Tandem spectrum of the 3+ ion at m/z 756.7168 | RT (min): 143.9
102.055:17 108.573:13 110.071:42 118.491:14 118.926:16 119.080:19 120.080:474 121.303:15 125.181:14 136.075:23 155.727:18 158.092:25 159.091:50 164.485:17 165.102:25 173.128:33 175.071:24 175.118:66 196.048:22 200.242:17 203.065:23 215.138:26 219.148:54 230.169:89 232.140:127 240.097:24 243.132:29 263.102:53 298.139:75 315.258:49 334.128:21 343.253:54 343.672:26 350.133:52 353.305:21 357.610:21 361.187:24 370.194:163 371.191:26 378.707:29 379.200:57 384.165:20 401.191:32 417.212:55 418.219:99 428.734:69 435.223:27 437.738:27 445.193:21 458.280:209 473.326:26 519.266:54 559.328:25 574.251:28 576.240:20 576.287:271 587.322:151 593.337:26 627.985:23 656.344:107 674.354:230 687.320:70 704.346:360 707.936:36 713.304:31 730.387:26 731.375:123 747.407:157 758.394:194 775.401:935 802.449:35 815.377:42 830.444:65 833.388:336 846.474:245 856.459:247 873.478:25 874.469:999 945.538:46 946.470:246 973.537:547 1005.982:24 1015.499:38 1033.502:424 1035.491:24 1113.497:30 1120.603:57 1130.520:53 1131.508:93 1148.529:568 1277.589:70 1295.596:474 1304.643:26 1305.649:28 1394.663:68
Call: [TMT6plex]-LDESTVVFN[Deamidated]SLEQGTWGR 40% / none of these 60%
Marked peaks:
- imm(E), 102.055
- imm(F), 120.080
- y1-NH3, 158.092
- imm(W), 159.091
- int N[Deamidated]S-CO, 175.071
- y1, 175.118
- int N[Deamidated]S, 203.065
- int LE-CO, 215.138
- whole tag, 230.169
- y2, 232.140
- int LE, 243.132
- int FN[Deamidated], 263.102
- a1, 315.258
- b1, 343.253
- y6-H2O(2+), 343.672
- int FN[Deamidated]S, 350.133
- int LEQ, 371.191
- y3-NH3, 401.191
- y3, 418.219
- int N[Deamidated]SLE, 445.193
- b2, 458.280
- y4, 519.266
- a3, 559.328
- y5, 576.287
- b3, 587.322
- b4-H2O, 656.344
- b4, 674.354
- y6-NH3, 687.320
- y6, 704.346
- a5, 747.407
- b5, 775.401
- y7-H2O, 815.377
- y7, 833.388
- a6, 846.474
- b6-H2O, 856.459
- b6, 874.469
- a7, 945.538
- y8, 946.470
- b7, 973.537
- y9-H2O, 1015.499
- y9, 1033.502
- b8, 1120.603
- y10-H2O, 1130.520
- y10-NH3, 1131.508
- y10, 1148.529
- y11-H2O, 1277.589
- y11, 1295.596
- b10-H2O, 1304.643
- b10-NH3, 1305.649
- y12, 1394.663

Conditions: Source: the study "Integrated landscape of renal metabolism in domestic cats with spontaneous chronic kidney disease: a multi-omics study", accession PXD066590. Organism(s): Felis catus. The sample: material: kidney cortex. Digestion protease: trypsin. Spectra from Orbitrap Fusion Lumos.